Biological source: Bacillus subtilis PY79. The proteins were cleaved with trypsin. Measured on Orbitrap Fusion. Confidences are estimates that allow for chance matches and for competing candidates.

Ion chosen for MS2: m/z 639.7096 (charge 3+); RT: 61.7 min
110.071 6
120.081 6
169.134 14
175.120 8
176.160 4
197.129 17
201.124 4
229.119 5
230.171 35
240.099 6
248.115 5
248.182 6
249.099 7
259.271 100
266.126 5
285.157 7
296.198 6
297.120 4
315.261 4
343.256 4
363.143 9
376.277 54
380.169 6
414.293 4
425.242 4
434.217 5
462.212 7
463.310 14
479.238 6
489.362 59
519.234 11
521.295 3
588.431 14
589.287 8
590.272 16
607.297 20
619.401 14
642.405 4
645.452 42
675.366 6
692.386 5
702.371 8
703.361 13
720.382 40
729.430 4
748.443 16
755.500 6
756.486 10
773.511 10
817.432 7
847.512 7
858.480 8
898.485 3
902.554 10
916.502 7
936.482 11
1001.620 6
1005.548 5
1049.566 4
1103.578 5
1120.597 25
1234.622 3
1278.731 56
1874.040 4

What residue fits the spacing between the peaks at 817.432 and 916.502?
Subtraction gives 99.070, which matches the residue mass of valine (V) (99.068).

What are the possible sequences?
QHNVGAIPVVEQGVLK[+229.1629]
Est. probability: 0.99

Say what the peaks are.
376.277 = y(1), 489.362 = y(2), 588.431 = y(3), 645.452 = y(4), 773.511 = y(5), 902.554 = y(6), 1001.620 = y(7), 266.126 = b(2), 380.169 = b(3), 479.238 = b(4), 607.297 = b(6), 720.382 = b(7), 817.432 = b(8), 916.502 = b(9), 756.486 = y(5)-NH3, 248.115 = b(2)-H2O, 249.099 = b(2)-NH3, 363.143 = b(3)-NH3, 462.212 = b(4)-NH3, 519.234 = b(5)-NH3, 589.287 = b(6)-H2O, 590.272 = b(6)-NH3, 702.371 = b(7)-H2O, 703.361 = b(7)-NH3, 898.485 = b(9)-H2O, 692.386 = a(7), 169.134 = PV-CO internal, 197.129 = PV internal, 201.124 = VE-CO internal, 229.119 = VE internal, 285.157 = QGV internal, 296.198 = PVV internal, 425.242 = PVVE internal, 110.071 = immonium H, 230.171 = cleaved tag

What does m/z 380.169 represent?
Ion b(3) is the peak at m/z 380.169: the first 3 residues (QHN), charge 1+.

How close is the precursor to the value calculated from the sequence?
The expected m/z is 639.7088, making the error +1.2 ppm.

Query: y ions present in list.
y1, y2, y3, y4, y5, y6 and y7.